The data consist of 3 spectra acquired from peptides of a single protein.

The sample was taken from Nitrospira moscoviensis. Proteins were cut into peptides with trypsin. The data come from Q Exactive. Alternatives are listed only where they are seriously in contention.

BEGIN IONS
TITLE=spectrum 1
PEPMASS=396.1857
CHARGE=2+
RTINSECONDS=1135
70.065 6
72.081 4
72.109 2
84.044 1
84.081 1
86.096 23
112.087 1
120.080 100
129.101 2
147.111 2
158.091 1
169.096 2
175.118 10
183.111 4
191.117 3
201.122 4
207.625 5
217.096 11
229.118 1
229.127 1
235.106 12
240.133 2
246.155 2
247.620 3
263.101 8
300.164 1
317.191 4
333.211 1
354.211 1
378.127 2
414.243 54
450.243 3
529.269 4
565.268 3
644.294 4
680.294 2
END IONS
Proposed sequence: FDDPAAR
Certainty: 0.99
Assignments: 70.065 is immonium P | 112.087 is immonium R-NH3 | 120.080 is immonium F | 158.091 is y1-NH3 | 169.096 is int. PA | 175.118 is y1 | 207.625 is y4++ | 229.127 is y2-NH3 | 235.106 is a2 | 240.133 is int. PAA | 246.155 is y2 | 263.101 is b2 | 300.164 is y3-NH3 | 317.191 is y3 | 378.127 is b3 | 414.243 is y4 | 529.269 is y5 | 644.294 is y6

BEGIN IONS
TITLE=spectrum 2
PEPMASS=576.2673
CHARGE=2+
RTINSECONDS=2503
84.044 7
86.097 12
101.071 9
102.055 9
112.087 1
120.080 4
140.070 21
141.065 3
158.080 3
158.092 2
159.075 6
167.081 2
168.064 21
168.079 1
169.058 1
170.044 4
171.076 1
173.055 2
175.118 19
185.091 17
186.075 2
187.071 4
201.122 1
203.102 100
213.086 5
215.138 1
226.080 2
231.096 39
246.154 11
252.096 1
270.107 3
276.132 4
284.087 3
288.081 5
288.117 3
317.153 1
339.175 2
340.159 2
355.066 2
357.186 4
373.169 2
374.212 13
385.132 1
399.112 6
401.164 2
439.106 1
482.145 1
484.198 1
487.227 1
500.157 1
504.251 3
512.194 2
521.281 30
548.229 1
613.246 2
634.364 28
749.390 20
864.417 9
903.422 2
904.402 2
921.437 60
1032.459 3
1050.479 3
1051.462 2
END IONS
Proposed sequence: TEGDDLFQAR
Certainty: 0.99
Assignments: 84.044 is immonium E-H2O | 86.097 is immonium L/I | 101.071 is immonium Q | 102.055 is immonium E | 112.087 is immonium R-NH3 | 120.080 is immonium F | 158.092 is y1-NH3 | 159.075 is int. EG-CO | 169.058 is int. EG-H2O | 173.055 is int. GD | 175.118 is y1 | 187.071 is int. EG | 203.102 is a2 | 213.086 is b2-H2O | 231.096 is b2 | 246.154 is y2 | 270.107 is b3-H2O | 276.132 is int. FQ | 288.081 is int. GDD | 288.117 is b3 | 357.186 is y3-NH3 | 374.212 is y3 | 385.132 is b4-H2O | 401.164 is int. GDDL | 500.157 is b5-H2O | 504.251 is y4-NH3 | 521.281 is y4 | 613.246 is b6-H2O | 634.364 is y5 | 749.390 is y6 | 864.417 is y7 | 903.422 is y8-H2O | 904.402 is y8-NH3 | 921.437 is y8 | 1032.459 is y9-H2O | 1050.479 is y9

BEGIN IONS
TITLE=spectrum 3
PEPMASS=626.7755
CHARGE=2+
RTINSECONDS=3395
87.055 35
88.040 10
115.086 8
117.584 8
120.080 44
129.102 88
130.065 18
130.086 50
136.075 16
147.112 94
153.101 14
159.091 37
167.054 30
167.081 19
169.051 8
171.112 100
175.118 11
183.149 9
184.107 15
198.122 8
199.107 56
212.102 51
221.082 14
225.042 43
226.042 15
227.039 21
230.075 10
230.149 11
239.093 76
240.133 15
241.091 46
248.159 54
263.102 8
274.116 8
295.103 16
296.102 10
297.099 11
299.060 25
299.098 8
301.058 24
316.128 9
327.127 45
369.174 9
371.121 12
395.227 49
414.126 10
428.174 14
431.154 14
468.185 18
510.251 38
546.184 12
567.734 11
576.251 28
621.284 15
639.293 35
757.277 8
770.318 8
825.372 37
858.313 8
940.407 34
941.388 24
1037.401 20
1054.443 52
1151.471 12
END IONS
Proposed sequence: TPNDWEDFTK
Certainty: 0.99
Assignments: 87.055 is immonium N | 88.040 is immonium D | 120.080 is immonium F | 129.102 is y1-H2O | 130.086 is y1-NH3 | 147.112 is y1 | 159.091 is immonium W | 171.112 is a2 | 184.107 is int. PN-CO | 199.107 is b2 | 212.102 is int. PN | 230.075 is int. ND | 230.149 is y2-H2O | 248.159 is y2 | 263.102 is int. DF | 316.128 is int. WE | 327.127 is int. PND | 395.227 is y3 | 428.174 is b4 | 431.154 is int. DWE | 510.251 is y4 | 567.734 is y9-NH3++ | 576.251 is y9++ | 621.284 is y5-H2O | 639.293 is y5 | 757.277 is int. PNDWED | 825.372 is y6 | 858.313 is b7 | 940.407 is y7 | 1054.443 is y8

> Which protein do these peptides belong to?
Putative NADH-quinone oxidoreductase, subunit G (NITMOv2_0163, A0A0K2G6N0).

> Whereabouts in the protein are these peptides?
TEGDDLFQAR (88-97), TPNDWEDFTK (388-397), FDDPAAR (589-595).

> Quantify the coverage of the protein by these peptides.
3% of the protein: 27 of 901 residues.